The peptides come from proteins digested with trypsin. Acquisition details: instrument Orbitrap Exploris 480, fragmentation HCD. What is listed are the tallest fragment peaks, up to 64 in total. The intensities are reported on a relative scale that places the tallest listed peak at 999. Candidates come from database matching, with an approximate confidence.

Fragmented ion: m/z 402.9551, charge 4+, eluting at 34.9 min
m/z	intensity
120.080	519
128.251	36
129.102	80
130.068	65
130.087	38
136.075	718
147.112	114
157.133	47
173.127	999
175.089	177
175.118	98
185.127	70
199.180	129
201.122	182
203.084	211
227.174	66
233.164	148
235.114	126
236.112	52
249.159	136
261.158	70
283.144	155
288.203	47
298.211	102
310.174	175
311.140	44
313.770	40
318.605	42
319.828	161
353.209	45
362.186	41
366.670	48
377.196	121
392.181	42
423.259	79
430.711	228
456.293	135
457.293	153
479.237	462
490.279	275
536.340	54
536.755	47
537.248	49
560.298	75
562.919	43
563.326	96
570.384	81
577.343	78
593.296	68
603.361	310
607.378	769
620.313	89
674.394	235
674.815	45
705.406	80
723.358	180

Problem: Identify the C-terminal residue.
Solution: Lysine, i.e. K.

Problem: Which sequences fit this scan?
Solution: LFYLDPHYC[Carbamidomethyl]RPK 99%

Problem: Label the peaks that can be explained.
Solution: {"120.080": "imm. F", "129.102": "y1-H2O", "130.087": "y1-NH3", "136.075": "imm. Y", "147.112": "y1", "233.164": "a2", "261.158": "b2", "319.828": "y7^3+", "362.186": "y5^2+", "392.181": "internal YLD", "430.711": "y6^2+", "479.237": "y7^2+", "536.755": "y8^2+", "560.298": "y4", "593.296": "y9^2+", "674.815": "y10^2+", "723.358": "y5"}

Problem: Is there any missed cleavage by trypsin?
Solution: It has none.

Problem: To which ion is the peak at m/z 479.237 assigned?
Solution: The signal at m/z 479.237 corresponds to y7^2+, namely the last 7 residues (PHYCRPK), charge 2+.

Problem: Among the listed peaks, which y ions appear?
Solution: y1, y4, y5, y6, y7, y8, y9 and y10.